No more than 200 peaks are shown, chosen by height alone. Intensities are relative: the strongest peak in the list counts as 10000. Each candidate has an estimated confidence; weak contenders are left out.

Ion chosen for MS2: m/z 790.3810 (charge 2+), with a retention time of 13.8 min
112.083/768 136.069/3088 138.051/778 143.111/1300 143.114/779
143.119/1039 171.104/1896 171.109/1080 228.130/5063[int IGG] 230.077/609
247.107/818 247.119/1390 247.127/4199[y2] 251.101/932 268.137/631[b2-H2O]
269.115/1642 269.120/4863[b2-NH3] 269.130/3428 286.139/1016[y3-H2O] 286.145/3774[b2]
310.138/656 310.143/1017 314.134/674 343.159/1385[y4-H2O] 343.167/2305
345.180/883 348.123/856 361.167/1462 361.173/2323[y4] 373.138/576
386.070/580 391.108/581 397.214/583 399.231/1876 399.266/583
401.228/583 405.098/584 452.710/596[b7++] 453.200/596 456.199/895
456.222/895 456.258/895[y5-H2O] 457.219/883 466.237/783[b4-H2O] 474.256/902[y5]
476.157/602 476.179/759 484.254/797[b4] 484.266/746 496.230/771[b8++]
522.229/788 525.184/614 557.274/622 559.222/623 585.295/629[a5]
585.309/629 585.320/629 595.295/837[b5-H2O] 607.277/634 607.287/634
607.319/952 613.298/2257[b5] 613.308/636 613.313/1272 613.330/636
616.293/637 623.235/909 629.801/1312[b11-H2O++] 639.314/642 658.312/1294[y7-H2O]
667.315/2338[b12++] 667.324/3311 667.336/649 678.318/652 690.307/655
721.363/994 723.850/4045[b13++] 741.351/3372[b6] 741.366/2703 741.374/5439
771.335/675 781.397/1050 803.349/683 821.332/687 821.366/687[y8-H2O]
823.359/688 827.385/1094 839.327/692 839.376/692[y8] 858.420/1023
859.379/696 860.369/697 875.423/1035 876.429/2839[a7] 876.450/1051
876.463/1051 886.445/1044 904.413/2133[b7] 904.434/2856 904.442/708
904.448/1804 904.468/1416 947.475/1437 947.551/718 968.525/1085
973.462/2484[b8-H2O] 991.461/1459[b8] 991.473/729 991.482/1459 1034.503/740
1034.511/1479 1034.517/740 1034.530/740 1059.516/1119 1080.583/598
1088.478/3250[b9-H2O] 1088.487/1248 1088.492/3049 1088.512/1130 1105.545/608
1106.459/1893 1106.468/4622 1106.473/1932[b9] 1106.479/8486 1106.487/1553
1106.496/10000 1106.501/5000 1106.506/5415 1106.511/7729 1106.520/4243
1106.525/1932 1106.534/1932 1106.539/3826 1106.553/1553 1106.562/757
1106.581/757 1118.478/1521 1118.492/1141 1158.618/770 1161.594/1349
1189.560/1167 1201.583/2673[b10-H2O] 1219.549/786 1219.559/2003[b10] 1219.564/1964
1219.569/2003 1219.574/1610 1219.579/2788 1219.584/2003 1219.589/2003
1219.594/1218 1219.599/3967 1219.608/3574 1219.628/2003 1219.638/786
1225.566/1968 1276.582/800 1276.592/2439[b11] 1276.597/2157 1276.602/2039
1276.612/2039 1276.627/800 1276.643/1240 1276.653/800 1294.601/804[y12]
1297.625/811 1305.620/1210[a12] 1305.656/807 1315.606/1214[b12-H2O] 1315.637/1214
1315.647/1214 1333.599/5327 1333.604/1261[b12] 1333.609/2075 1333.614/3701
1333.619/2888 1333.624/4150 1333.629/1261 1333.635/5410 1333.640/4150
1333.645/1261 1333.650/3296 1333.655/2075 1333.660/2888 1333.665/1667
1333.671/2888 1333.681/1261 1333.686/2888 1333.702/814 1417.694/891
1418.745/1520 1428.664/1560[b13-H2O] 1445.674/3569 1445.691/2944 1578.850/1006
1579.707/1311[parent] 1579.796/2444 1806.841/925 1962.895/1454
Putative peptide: ERPTEQYSDIGGLD
Reliability: 0.99
Formula: C66H102N18O27
Theoretical neutral mass: 1578.7162 Da
Intensity explained: 22%
Bond coverage: 11 of 13
Source protein: 26S proteasome regulatory subunit 6A (PSMC3, P17980)
Position in protein: 179-192
Organism: Homo sapiens
Neutral mass: 1578.747 Da
Order not shown by the fragments: E1-R2, P3-T4

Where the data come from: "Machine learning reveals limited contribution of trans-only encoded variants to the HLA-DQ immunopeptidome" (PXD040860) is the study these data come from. The biological source of the sample is Homo sapiens. Experimental condition: run type: fraction series; strain: IHW09061; material: HLA-homozygous B lymphoblastoid cells; medium: RPMI with 15% fetal bovine serum and sodium pyruvate; extract: HLA-DQ-bound peptides (SPVL3 antibody affinity eluate); fraction: RP-HPLC fraction 19. The peptides under study were measured in the absence of a protease digestion step. Instrument of acquisition: TripleTOF 5600.